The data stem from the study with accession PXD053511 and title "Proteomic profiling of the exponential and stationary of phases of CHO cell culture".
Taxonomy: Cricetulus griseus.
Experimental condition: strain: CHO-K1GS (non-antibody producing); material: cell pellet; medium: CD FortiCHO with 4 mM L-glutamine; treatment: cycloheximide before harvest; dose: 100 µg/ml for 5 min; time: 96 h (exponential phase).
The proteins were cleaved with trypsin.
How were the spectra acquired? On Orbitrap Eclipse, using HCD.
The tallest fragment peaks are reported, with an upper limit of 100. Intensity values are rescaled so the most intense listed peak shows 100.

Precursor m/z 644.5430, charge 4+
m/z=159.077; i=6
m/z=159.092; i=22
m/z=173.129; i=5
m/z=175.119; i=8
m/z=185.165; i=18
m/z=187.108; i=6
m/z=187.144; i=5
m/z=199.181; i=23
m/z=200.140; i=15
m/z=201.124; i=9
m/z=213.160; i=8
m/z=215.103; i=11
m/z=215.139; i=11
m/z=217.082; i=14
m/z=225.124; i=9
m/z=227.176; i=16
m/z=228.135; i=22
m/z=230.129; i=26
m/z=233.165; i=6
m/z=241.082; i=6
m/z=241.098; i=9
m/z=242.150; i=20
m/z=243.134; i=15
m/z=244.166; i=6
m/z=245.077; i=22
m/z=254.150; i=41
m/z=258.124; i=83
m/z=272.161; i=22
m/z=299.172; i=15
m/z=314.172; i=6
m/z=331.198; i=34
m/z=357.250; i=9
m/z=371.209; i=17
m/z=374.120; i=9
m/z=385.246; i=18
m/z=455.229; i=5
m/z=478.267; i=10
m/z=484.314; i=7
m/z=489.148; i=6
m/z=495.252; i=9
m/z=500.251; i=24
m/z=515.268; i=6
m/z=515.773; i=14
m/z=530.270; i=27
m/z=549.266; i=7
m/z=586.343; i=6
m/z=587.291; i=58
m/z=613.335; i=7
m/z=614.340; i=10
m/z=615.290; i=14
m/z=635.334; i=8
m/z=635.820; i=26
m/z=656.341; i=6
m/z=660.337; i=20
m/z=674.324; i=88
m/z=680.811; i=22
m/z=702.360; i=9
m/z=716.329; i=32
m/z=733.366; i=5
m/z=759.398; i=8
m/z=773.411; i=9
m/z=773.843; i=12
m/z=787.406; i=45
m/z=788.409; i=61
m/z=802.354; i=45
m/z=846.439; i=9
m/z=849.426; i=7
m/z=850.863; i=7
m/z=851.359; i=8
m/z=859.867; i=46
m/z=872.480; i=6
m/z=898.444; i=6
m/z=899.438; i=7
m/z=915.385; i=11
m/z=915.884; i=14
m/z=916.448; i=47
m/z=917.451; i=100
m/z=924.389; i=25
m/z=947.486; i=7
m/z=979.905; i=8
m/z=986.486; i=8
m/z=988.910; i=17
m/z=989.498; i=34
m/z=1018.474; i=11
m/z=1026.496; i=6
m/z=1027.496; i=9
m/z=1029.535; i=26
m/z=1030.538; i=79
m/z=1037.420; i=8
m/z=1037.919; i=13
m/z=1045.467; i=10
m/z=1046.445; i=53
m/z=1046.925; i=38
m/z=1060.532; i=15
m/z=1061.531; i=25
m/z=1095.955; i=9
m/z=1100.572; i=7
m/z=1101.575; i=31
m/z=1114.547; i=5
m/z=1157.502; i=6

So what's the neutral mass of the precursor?
2574.143 Da. Working: subtract the proton mass 1.00728 from the m/z, then multiply by 4.

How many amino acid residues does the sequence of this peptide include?
A total of 23 residues.

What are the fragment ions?
b2 = 159.077; a3 = 244.166; b3-H2O = 254.150; b3 = 272.161; y3-NH3 = 314.172; y3 = 331.198; a4 = 357.250; DEE internal = 374.120; b4 = 385.246; y4 = 478.267; b5 = 484.314; DEED internal = 489.148; y9-NH3++ = 549.266; y10++ = 615.290; y11++ = 680.811; y6 = 702.360; y12++ = 716.329; y13++ = 773.843; y14++ = 802.354; y7 = 849.426; y15-H2O++ = 850.863; y15-NH3++ = 851.359; y15++ = 859.867; y16-H2O++ = 915.385; y16-NH3++ = 915.884; y16++ = 924.389; y17-H2O++ = 979.905; y8 = 986.486; y17++ = 988.910; y18-H2O++ = 1037.420; y18-NH3++ = 1037.919; y19++ = 1095.955; y9 = 1114.547

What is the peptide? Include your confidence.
{"ASLLVDEEDGDAMDQHFSHFPSK": 0.99}
Another precursor seems to contribute: WAIELSGPGGGSR (2+), giving y1 = 175.119; b2 = 258.124; b3 = 371.209; b4 = 500.251; y6 = 530.270; y7 = 587.291; b5 = 613.335; y8 = 674.324; y9 = 787.406; y10 = 916.448; y11 = 1029.535; y12 = 1100.572